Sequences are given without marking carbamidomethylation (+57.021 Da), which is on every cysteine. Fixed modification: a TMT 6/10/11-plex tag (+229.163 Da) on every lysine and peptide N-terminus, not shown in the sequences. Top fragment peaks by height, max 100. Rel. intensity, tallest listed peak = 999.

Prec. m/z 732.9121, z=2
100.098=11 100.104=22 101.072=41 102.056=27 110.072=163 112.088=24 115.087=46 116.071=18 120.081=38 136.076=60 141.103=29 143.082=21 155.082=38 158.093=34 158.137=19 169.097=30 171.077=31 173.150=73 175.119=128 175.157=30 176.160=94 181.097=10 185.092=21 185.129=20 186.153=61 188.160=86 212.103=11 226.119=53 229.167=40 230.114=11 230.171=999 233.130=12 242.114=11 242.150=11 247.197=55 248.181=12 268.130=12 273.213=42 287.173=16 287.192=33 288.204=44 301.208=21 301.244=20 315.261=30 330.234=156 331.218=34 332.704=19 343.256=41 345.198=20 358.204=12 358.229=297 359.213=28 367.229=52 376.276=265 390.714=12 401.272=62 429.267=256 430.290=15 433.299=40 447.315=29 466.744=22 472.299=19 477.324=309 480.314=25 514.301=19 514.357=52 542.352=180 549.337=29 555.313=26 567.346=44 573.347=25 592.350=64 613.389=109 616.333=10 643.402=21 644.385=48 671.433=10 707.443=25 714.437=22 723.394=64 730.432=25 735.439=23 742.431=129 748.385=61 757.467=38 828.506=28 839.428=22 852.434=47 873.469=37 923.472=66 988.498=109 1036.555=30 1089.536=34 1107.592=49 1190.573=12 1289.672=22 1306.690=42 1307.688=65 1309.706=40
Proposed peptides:
1. QALAEMDTK (99%)
Formula: C57[13C]8H111N13[15N]2O20S; Calculated monoisotopic mass: 1463.8060 Da; Matched intensity: 57%; Bonds covered: 8 of 8; Protein match: Dystonin (Dst, Q91ZU6); Location: 4528-4536; Protein's organism: Mus musculus; Residues the ladder does not order: none
Ions assigned: imm Q (101.072), imm E (102.056), whole tag (230.171), a1 (330.234), b1 (358.229), y1 (376.276), a2 (401.272), b2 (429.267), y2 (477.324), a3 (514.357), b3 (542.352), y3 (592.350), b4 (613.389), a5 (714.437), y4 (723.394), b5 (742.431), y5 (852.434), b6 (873.469), y6 (923.472), b7 (988.498), y7 (1036.555), y8 (1107.592)
Another precursor seems to contribute: HLSPAPQLGPSSDSHTSYYSESVVR, charge 4, m/z 733.37; its peaks: y1 (175.119), b2 (480.314), b3 (567.346), b5 (735.439), y7 (839.428), y10 (1190.573)

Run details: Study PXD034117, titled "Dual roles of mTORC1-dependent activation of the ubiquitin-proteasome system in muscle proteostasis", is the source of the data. Sample from Mus musculus. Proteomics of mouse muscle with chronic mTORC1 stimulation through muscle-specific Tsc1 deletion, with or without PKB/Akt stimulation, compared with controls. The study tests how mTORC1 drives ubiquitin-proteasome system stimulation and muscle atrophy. Recorded for this sample: material: skeletal muscle. Digestion of the proteins employed trypsin. For these measurements the instrument was Q Exactive HF.